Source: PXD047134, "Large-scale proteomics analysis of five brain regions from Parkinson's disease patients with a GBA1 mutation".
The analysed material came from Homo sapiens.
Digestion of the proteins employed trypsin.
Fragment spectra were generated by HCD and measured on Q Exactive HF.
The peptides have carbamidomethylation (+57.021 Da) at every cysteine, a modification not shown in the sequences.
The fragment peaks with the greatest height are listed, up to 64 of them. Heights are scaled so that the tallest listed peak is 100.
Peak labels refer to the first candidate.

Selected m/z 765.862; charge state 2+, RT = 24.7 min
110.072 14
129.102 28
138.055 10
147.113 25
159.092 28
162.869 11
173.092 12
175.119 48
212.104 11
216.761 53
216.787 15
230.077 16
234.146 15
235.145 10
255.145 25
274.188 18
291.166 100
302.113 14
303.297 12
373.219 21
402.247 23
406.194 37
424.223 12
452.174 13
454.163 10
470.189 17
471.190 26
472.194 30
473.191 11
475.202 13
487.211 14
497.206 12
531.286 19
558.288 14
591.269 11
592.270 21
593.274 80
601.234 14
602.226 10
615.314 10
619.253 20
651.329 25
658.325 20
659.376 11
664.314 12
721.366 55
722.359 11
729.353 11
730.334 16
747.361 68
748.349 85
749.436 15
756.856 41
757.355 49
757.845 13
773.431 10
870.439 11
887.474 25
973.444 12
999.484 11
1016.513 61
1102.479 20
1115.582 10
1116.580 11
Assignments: y1 at 175.12; y3 at 402.25; b5-H2O at 497.21; y4 at 531.29; y9++ at 558.29; y10++ at 615.31; y5 at 659.38; y11-NH3++ at 664.31; precursor-H2O++ at 756.86; precursor-NH3++ at 757.36; y6 at 773.43; y7-NH3 at 870.44; y7 at 887.47; y8-NH3 at 999.48; y8 at 1016.51; y9 at 1115.58; y9 iso1 at 1116.58
Possible identities: {"EGDNVENNKENLR": "99%"}
Modifications: none
Chemical formula: C60H99N21O26
Calculated monoisotopic mass: 1529.7070 Da
Matched intensity: 25%
Backbone bonds with an ion: 9 of 12
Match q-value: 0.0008
Observed mass: 1529.709 Da
Order taken from the database: E1-D3, N11-L12